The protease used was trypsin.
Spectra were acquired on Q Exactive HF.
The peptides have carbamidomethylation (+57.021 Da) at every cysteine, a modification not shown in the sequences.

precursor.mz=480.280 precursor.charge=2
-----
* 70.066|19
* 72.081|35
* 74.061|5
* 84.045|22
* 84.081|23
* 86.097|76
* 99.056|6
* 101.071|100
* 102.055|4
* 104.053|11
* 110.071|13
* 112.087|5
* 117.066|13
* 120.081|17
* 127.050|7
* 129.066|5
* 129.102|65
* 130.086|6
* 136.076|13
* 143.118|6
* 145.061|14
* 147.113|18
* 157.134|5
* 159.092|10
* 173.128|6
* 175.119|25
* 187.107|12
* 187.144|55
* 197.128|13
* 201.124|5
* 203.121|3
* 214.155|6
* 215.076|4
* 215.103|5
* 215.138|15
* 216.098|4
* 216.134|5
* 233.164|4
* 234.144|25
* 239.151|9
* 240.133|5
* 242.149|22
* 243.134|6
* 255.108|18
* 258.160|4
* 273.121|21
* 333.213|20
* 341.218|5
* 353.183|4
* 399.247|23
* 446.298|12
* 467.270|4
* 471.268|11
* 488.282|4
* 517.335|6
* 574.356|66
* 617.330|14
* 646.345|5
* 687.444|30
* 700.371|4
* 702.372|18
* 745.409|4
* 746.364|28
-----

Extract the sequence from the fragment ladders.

Precursor neutral mass is 958.545 Da (m/z 480.280, charge state 2+).

y series, C-terminal end first, starting from the mass of water plus a proton (19.018):
y1 147.113: +128.095 = K
y2 234.144: +87.031 = S
y3 333.213: +99.069 = V
y4 446.298: +113.085 = L/I
y5 517.335: +71.037 = A
y6 574.356: +57.021 = G
y7 687.444: +113.088 = L/I
Gap from the last y ion to MH+: 272.11 = a gap that this step does not resolve

The b series goes from the N-terminus, and its starting value is a proton (1.007):
b2 145.061: +144.054 = maybe G + S; order not shown
b3 273.121: +128.060 = Q

Together the steps give (144.054 Da)QLGALVSK, with each open stretch written as its mass. Mass does not tell L from I, so L stands for either.

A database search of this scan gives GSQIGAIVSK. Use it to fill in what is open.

144.054 = GS (calculated 144.053)
Total: 958.545 Da calculated, 958.545 Da from the precursor.

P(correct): 0.99
Explained peaks: 101.071 is immonium Q; 86.097 is immonium L/I; 574.356 is y6; 129.102 is y1-H2O; 72.081 is immonium V; 687.444 is y7; 234.144 is y2; 399.247 is y8-H2O++; 84.081 is immonium K-NH3; 242.149 is internal IGA; 84.045 is immonium Q-NH3; 273.121 is b3; 333.213 is y3; 147.113 is y1; 255.108 is b3-H2O; 145.061 is b2; 117.066 is a2; 446.298 is y4; 127.050 is b2-H2O; 130.086 is y1-NH3; 517.335 is y5; 341.218 is internal GAIV; 216.134 is y2-H2O